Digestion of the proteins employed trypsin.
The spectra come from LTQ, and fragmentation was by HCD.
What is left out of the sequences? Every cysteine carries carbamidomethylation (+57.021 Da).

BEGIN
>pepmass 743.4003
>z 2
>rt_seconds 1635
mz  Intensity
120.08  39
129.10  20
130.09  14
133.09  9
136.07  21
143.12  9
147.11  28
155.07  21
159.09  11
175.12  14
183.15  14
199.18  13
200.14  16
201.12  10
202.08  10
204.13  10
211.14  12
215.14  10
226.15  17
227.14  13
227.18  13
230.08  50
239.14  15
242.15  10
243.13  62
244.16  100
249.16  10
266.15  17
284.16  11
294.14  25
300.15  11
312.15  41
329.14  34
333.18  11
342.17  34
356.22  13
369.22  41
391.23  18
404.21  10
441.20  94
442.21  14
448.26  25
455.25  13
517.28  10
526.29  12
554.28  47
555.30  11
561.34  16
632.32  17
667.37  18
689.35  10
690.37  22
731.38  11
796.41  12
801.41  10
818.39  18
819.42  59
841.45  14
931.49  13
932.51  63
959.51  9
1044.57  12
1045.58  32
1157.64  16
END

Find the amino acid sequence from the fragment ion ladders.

The precursor at m/z 743.4003 with charge 2+ has a neutral mass of 1484.786 Da.

y ions: C-terminus first, starting mass water plus a proton (19.018):
y1 147.11: +128.09 = K
y2 244.16: +97.05 = P
y3 391.23: +147.07 = F
y4 448.26: +57.03 = G
y5 561.34: +113.08 = L/I
y6 690.37: +129.03 = E
y7 819.42: +129.05 = E
y8 932.51: +113.09 = L/I
MH+ - last y ion: 553.28 = a gap, left open

Series: b; read from: N-terminus; start: a proton (1.007):
b? 312.15: +311.14 = a gap, left open
b? 441.20: +129.05 = E
b? 554.28: +113.08 = L/I
b? 796.41: +242.13 = a gap that fits E + L/I, or K + N (order open)

Result: <gap 311.14>ELLEELGFPK, incomplete where a mass is shown. Any L could be I.

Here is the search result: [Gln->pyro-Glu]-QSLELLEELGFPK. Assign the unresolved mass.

Gap 311.14 -> [Gln->pyro-Glu]-QSL (311.148)
The whole peptide comes to 1484.776 Da, against 1484.786 measured.

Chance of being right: 0.90
Assignments:
- 120.08: immonium F
- 129.10: y(1)-H2O
- 130.09: y(1)-NH3
- 147.11: y(1)
- 199.18: int(LL-CO)
- 201.12: int(SL)
- 215.14: int(LE-CO)
- 226.15: y(2)-H2O
- 227.14: y(2)-NH3
- 227.18: int(LL)
- 243.13: int(LE)
- 244.16: y(2)
- 284.16: a(3)
- 294.14: b(3)-H2O
- 300.15: int(ELG)
- 312.15: b(3)
- 356.22: int(LEL)
- 391.23: y(3)
- 441.20: b(4)
- 448.26: y(4)
- 526.29: a(5)
- 554.28: b(5)
- 561.34: y(5)
- 690.37: y(6)
- 796.41: b(7)
- 801.41: y(7)-H2O
- 819.42: y(7)
- 932.51: y(8)